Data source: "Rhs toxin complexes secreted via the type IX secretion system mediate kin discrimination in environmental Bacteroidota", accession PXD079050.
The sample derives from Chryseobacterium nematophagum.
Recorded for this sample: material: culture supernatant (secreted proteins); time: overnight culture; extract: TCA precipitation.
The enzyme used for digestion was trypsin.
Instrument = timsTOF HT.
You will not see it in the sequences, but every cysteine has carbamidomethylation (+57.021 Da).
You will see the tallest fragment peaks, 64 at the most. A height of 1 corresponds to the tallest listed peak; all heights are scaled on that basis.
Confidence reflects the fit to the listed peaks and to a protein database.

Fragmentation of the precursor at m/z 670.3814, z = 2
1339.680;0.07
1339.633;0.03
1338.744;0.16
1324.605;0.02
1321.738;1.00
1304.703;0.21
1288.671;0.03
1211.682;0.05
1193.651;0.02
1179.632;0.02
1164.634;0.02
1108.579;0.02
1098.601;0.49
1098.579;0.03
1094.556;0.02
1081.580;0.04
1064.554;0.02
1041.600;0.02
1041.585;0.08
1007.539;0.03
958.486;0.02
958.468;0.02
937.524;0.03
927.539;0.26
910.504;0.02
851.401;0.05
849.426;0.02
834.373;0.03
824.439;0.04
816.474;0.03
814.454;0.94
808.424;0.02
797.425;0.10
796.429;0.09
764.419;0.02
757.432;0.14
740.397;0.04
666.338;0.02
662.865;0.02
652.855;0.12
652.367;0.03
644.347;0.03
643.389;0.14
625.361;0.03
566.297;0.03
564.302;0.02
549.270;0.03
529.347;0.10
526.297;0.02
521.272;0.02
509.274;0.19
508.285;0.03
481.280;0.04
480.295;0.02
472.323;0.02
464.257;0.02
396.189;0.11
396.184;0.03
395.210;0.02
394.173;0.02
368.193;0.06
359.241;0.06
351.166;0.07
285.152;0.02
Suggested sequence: QLGNLGNNGLLAR [firm]
Chemical formula: C56H98N20O18
Protein: Uncharacterized protein (D1632_16810, A0A3M7L930)
Residues: 147-159
Observed mass: 1338.748 Da
Stretches of unproven order: L11-R13
Explained peaks: y3 at 359.241 | y4 at 472.323 | y5 at 529.347 | y6 at 643.389 | y7 at 757.432 | y8 at 814.454 | y9 at 927.539 | y10 at 1041.585 | y11 at 1098.601 | y12 at 1211.682 | b5 at 526.297 | y8-NH3 at 797.425 | y9-NH3 at 910.504 | y11-NH3 at 1081.580 | b4-NH3 at 396.189 | b5-H2O at 508.285 | b5-NH3 at 509.274 | b6-NH3 at 566.297 | b9-NH3 at 851.401